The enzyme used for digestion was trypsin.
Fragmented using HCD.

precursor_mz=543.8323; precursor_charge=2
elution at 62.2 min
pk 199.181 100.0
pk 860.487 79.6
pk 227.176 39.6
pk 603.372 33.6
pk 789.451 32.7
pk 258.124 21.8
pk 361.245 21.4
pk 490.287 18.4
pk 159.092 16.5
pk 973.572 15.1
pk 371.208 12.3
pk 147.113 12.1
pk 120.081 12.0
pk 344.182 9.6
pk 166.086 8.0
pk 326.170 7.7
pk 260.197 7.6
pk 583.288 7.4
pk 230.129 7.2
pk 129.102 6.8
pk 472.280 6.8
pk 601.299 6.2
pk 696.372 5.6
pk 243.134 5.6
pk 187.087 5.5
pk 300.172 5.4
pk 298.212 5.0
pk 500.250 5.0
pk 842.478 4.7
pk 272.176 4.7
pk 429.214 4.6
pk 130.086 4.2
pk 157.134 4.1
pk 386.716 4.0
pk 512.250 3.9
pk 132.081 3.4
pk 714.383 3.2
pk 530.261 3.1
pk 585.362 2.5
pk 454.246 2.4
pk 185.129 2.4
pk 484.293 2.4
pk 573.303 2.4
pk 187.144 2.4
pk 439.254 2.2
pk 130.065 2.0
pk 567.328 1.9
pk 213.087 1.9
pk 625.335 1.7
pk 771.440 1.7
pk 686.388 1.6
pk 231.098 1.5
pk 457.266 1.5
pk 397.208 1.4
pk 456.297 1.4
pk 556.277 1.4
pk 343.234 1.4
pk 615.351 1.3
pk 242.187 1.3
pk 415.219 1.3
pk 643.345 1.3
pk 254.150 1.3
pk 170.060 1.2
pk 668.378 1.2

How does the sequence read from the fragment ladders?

The precursor at m/z 543.8323 with charge 2+ has a neutral mass of 1085.650 Da.

From a start of water plus a proton (19.018), the y ions read from the C-terminal end:
y1 147.113: +128.095 = K
y2 260.197: +113.084 = L/I
y3 361.245: +101.048 = T
y4 490.287: +129.042 = E
y5 603.372: +113.085 = L/I
y6 789.451: +186.079 = W
y7 860.487: +71.036 = A
y8 973.572: +113.085 = L/I
Final y -> MH+: 113.09 = L/I

The b-ion series, read from the N-terminus, with a start of 1.007 (one proton):
b2 227.176: +226.169 = a gap consistent with L/I + L/I
b3 298.212: +71.036 = A
b4 484.293: +186.081 = W

The matched peptide reads LLAWLETLK and has a calculated mass of 1085.648 Da. The mass differences alone cannot distinguish L from I.

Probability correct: 0.99
What each peak is: 129.102 y1-H2O, 130.086 y1-NH3, 147.113 y1, 157.134 int. LA-CO, 159.092 imm(W), 185.129 int. LA, 199.181 a2, 213.087 int. ET-H2O, 227.176 b2, 230.129 int. AW-CO, 231.098 int. ET, 242.187 y2-H2O, 243.134 int. LE, 258.124 int. AW, 260.197 y2, 272.176 int. WL-CO, 298.212 b3, 300.172 int. WL, 326.170 int. LET-H2O, 343.234 y3-H2O, 344.182 int. LET, 361.245 y3, 371.208 int. LAW, 386.716 y6-NH3²⁺, 429.214 int. WLE, 456.297 a4, 457.266 int. LETL, 472.280 y4-H2O, 484.293 b4, 490.287 y4, 500.250 int. AWLE, 530.261 int. WLET, 585.362 y5-H2O, 603.372 y5, 771.440 y6-H2O, 789.451 y6, 842.478 y7-H2O, 860.487 y7, 973.572 y8